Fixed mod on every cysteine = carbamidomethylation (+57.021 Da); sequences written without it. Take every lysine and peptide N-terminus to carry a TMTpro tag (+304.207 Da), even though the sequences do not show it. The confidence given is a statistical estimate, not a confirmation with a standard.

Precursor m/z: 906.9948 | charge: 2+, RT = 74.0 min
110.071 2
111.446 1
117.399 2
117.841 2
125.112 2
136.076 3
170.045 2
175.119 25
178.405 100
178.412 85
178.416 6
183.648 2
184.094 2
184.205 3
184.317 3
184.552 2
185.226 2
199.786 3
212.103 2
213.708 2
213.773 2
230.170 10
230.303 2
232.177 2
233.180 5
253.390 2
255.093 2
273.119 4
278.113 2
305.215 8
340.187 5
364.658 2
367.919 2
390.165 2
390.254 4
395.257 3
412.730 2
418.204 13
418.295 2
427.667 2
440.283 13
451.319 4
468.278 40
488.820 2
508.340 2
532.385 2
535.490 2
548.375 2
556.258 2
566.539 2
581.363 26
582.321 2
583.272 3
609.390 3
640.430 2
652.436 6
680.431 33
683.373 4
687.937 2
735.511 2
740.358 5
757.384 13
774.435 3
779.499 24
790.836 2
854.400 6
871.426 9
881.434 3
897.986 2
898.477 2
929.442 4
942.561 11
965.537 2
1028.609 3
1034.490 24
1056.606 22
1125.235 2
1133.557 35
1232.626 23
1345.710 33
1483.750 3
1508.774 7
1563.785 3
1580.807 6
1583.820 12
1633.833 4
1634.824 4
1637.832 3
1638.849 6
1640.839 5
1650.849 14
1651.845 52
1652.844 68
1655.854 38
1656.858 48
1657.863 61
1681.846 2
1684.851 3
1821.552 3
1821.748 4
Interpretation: YLVVYNPLEQDR
Estimated probability: 0.99
Chemical formula: C77[13C]7H130N18[15N]2O24; Error: +0.4 ppm; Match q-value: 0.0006; Protein: Alpha-mannosidase 2 (MAN2A1, Q16706); Position in protein: 649-660; Species: Homo sapiens; Precursor neutral mass: 1811.975 Da
Peak identities:
  136.08 Imm-Y
  175.12 y1
  273.12 y2-NH3
  305.22 intact tag
  340.19 internal PLE
  418.20 y3
  440.28 a1
  468.28 b1
  581.36 b2
  583.27 internal PLEQD
  652.44 a3
  680.43 b3
  740.36 y6-NH3
  757.38 y6
  779.50 b4
  854.40 y7-NH3
  871.43 y7
  897.99 precursor-H2O^2
  898.48 precursor-NH3^2
  942.56 b5
  1028.61 a6
  1034.49 y8
  1056.61 b6
  1133.56 y9
  1232.63 y10
  1345.71 y11

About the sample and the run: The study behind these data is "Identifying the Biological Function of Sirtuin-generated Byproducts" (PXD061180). The material is from Homo sapiens. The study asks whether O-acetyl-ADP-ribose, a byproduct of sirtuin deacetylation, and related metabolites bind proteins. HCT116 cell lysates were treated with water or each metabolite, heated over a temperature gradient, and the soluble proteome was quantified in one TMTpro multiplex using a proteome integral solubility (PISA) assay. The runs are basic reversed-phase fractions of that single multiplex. Experimental condition: strain: HCT116; material: cell lysate; extract: soluble fraction after 48-58 °C heat gradient; multiplexed treatments: water control, O-acetyl-ADP-ribose, ADP-ribose, nicotinamide, NAD, AMP (1 mM each). Peptides were produced with trypsin as the protease. Fragmentation was carried out by HCD, with Orbitrap Fusion Lumos as the instrument.